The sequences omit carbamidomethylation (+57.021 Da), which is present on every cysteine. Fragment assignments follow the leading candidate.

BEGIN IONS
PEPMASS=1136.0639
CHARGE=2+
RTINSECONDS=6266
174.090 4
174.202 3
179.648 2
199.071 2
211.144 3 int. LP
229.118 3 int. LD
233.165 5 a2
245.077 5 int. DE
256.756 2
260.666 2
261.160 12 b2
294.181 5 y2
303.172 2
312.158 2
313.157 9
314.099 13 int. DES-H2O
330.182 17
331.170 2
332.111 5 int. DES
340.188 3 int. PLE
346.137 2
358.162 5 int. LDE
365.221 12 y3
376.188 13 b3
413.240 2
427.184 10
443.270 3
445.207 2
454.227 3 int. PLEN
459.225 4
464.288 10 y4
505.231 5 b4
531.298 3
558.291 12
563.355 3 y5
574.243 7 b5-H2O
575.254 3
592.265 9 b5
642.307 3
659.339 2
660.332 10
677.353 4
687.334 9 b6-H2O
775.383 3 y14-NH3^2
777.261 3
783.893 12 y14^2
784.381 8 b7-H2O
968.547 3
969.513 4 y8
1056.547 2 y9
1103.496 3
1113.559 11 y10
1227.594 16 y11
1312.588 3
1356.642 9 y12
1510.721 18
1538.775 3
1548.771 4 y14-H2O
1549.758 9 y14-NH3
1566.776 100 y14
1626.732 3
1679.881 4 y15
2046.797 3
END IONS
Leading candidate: FLDESLPLENGSYQDVVAFK, 0.99
Modifications: none
Elemental formula: C104H155N23O34
Calculated monoisotopic mass: 2270.1107 Da
Precursor error: +1.1 ppm
Backbone bonds with an ion: 14 of 19
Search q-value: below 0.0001
Observed mass: 2270.113 Da
Order not fixed by the main ion series: F1-L2, P7-L8, Y13-D15, F19-K20

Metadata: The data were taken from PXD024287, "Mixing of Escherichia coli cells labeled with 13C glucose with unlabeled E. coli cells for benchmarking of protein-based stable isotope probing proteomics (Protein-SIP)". The specimen is from Escherichia coli. Recorded for this sample: strain: K-12; material: cell pellet; medium: M9 minimal medium with glucose. Cleaved with trypsin. Instrument: Q Exactive Plus, HCD.